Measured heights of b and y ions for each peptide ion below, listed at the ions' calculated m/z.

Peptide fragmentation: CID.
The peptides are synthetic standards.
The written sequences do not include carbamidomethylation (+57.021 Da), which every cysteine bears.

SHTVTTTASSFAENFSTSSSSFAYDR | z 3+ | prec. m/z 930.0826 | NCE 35
290.146, 16 "y2"
326.146, 1 "b3"
400.201, 3 "b8++"
423.193, 4 "y7++"
425.214, 4 "b4"
443.717, 1 "b9++"
453.209, 45 "y3"
524.246, 88 "y4"
526.262, 8 "b5"
560.749, 4 "y10++"
596.286, 5 "b12++"
604.265, 8 "y11++"
627.310, 7 "b6"
660.807, 8 "b13++"
671.315, 67 "y5"
677.799, 10 "y12++"
717.828, 12 "b14++"
728.357, 11 "b7"
734.821, 10 "y13++"
758.347, 82 "y6"
791.363, 100 "b15++"
799.394, 33 "b8"
834.879, 36 "b16++"
845.379, 92 "y7"
885.402, 41 "b17++"
886.427, 29 "b9"
908.395, 45 "y16++"
951.911, 7 "y17++"
972.435, 27 "b19++"
973.458, 12 "b10"
995.427, 10 "y18++"
1015.951, 18 "b20++"
1019.443, 77 "y9"
1030.945, 7 "y19++"
1059.467, 77 "b21++"
1081.469, 7 "y20++"
1120.491, 67 "y10"
1131.993, 7 "y21++"
1133.001, 59 "b22++"
1168.519, 81 "b23++"
1182.517, 8 "y22++"
1191.564, 16 "b12"
1207.523, 99 "y11"
1232.051, 33 "y23++"
1250.051, 79 "b24++"
1282.575, 14 "y24++"
1307.564, 25 "b25++"
1320.607, 18 "b13"
1351.104, 4 "y25++"
1354.591, 19 "y12"
1434.650, 7 "b14"
1468.634, 14 "y13"
1581.718, 5 "b15"
1597.677, 7 "y14"
1668.714, 5 "y15"

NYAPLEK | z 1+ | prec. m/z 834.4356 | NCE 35
276.155, 4 "y2"
278.114, 2 "b2"
349.151, 4 "b3"
389.239, 3 "y3"
446.203, 1 "b4"
486.292, 100 "y4"
557.329, 20 "y5"
559.287, 2 "b5"
688.330, 10 "b6"
720.393, 5 "y6"

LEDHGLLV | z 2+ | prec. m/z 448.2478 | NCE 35
231.170, 21 "y2"
243.134, 9 "b2"
276.624, 2 "b5++"
333.166, 1 "b6++"
389.708, 74 "b7++"
391.706, 2 "y7++"
401.276, 1 "y4"
495.220, 2 "b4"
552.241, 1 "b5"
653.362, 15 "y6"
665.325, 48 "b6"
778.409, 100 "b7"
782.404, 3 "y7"

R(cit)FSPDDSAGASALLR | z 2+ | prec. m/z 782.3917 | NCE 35
288.203, 13 "y2"
305.161, 6 "b2"
392.193, 14 "b3"
401.287, 10 "y3"
472.324, 11 "y4"
559.356, 32 "y5"
586.799, 100 "y12++"
604.273, 2 "b5"
630.393, 83 "y6"
687.415, 39 "y7"
695.336, 4 "b14++"
703.849, 11 "y14++"
719.299, 4 "b6"
758.452, 18 "y8"
845.484, 22 "y9"
877.369, 2 "b8"
934.390, 1 "b9"
960.511, 11 "y10"
1005.427, 3 "b10"
1075.538, 8 "y11"
1092.459, 1 "b11"
1163.496, 2 "b12"
1172.591, 65 "y12"
1259.623, 41 "y13"
1276.580, 2 "b13"
1389.664, 3 "b14"

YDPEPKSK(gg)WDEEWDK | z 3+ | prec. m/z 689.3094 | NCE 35
279.098, 17 "b2"
781.368, 21 "y11++"
821.331, 3 "y6"
894.415, 100 "y13++"
951.929, 7 "y14++"

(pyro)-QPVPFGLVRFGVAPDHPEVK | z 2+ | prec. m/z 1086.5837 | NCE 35
375.224, 1 "y3"
405.213, 1 "b4"
472.277, 18 "y4"
524.775, 3 "y10++"
552.282, 2 "b5"
591.327, 24 "b11++"
598.309, 1 "y11++"
609.303, 34 "b6"
676.359, 2 "y12++"
722.387, 3 "b7"
724.362, 2 "y6"
725.894, 2 "y13++"
782.436, 1 "y14++"
810.946, 4 "y15++"
821.415, 16 "y7"
850.949, 9 "b16++"
884.481, 2 "y16++"
892.452, 9 "y8"
899.475, 5 "b17++"
933.007, 11 "y17++"
963.997, 36 "b18++"
977.557, 8 "b9"
982.541, 2 "y18++"
991.521, 4 "y9"
1013.531, 45 "b19++"
1031.068, 4 "y19++"
1048.542, 6 "y10"
1124.625, 4 "b10"
1181.647, 3 "b11"
1195.611, 4 "y11"
1280.715, 18 "b12"
1351.712, 49 "y12"
1448.805, 2 "b14"
1450.780, 2 "y13"
1563.832, 100 "b15"
1620.886, 2 "y15"
1700.891, 41 "b16"